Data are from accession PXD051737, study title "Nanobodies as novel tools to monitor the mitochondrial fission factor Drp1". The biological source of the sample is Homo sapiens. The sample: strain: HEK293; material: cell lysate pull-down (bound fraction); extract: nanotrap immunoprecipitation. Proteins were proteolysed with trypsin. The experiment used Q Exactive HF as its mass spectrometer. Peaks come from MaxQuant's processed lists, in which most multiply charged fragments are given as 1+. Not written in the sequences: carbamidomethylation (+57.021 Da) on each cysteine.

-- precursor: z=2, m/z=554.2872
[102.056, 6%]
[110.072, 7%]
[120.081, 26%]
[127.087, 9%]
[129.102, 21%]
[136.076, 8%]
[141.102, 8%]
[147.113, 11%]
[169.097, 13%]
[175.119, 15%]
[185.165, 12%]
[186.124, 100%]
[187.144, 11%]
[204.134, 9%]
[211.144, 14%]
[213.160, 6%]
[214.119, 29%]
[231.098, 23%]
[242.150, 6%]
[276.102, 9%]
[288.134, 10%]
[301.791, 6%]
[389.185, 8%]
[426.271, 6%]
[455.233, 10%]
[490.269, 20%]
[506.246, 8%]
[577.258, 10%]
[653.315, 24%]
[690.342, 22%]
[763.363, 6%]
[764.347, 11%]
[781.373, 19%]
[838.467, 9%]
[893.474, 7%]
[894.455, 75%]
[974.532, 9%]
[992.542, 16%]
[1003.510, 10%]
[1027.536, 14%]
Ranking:
- NVLQFTEEK 0.99
PTMs: none
Elemental formula: C49H78N12O17
Calculated mass: 1106.5608 Da
Matched intensity: 63%
Bonds covered: 5 of 8
Source protein: Chromosome alignment-maintaining phosphoprotein 1 (CHAMP1, Q96JM3)
Taxon: Homo sapiens
Observed mass: 1106.560 Da
Peak identities: 102.056 is imm E; 120.081 is imm F; 129.102 is y1-H2O; 147.113 is y1; 185.165 is VL-CO internal; 186.124 is a2; 213.160 is VL internal; 214.119 is b2; 231.098 is TE internal; 242.150 is LQ internal; 490.269 is LQFT internal; 506.246 is y4; 653.315 is y5; 763.363 is y6-H2O; 764.347 is y6-NH3; 781.373 is y6; 894.455 is y7